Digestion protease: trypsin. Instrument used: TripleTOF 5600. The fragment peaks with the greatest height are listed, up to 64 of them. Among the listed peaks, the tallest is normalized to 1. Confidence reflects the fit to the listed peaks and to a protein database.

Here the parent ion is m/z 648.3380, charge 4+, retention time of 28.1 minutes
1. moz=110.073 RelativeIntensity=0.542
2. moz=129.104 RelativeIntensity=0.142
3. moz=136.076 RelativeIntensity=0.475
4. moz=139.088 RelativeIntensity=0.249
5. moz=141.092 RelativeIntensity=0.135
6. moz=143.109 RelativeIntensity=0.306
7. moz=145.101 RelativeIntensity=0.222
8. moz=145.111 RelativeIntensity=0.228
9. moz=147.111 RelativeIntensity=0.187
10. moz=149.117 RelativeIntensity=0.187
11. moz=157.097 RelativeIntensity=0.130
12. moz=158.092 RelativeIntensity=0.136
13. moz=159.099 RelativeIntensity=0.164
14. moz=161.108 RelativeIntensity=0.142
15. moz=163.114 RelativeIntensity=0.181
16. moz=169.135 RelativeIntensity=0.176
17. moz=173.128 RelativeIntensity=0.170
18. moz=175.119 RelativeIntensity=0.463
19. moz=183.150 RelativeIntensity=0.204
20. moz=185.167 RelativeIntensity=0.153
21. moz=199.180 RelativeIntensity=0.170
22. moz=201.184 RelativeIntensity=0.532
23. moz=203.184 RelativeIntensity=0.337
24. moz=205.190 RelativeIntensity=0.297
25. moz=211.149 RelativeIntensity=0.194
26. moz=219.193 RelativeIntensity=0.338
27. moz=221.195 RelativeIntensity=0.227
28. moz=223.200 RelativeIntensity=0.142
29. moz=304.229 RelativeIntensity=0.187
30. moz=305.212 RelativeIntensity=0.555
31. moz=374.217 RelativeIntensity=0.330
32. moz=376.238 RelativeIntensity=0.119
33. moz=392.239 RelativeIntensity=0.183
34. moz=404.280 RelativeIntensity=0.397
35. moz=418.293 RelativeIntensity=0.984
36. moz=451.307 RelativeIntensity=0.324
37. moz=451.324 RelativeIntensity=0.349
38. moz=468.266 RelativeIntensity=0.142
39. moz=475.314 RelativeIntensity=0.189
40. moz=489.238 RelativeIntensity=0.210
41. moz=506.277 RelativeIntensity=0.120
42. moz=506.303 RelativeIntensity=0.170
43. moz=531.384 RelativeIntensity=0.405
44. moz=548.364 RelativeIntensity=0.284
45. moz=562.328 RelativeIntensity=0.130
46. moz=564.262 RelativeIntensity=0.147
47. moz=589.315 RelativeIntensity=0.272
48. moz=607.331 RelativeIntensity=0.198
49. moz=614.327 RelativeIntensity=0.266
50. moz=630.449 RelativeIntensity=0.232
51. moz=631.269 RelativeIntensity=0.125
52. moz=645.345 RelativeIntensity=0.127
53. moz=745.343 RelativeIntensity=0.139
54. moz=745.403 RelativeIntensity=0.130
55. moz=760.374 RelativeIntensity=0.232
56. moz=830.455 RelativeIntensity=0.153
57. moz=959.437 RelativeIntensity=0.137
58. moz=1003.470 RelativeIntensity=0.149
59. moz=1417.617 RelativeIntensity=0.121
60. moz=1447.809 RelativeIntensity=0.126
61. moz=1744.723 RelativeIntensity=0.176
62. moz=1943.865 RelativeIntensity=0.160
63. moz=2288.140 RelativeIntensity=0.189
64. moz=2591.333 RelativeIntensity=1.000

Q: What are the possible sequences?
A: [+304.2054]-ILVSLATGNREEGGEDRDQAR [99%]

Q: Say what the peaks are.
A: y1 (175.119), y3 (374.217), y4 (489.238), y5 (645.345), y6 (760.374), y9 (1003.470), y11^2+ (631.269), y12 (1417.617), b1 (418.293), b2 (531.384), b3 (630.449), y1-NH3 (158.092), y18-NH3 (1943.865), intact tag (305.212)

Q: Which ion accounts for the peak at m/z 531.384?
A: m/z 531.384, ion b2, the first 2 residues (IL), charge 1+.

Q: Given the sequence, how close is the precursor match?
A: Computed m/z 648.3426, giving -7.1 ppm error.

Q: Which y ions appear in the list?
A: y1, y3, y4, y5, y6, y9, y11 and y12.

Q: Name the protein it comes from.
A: Annexin (ANXA6, A0ABI7Y8N5), residues 567 to 587.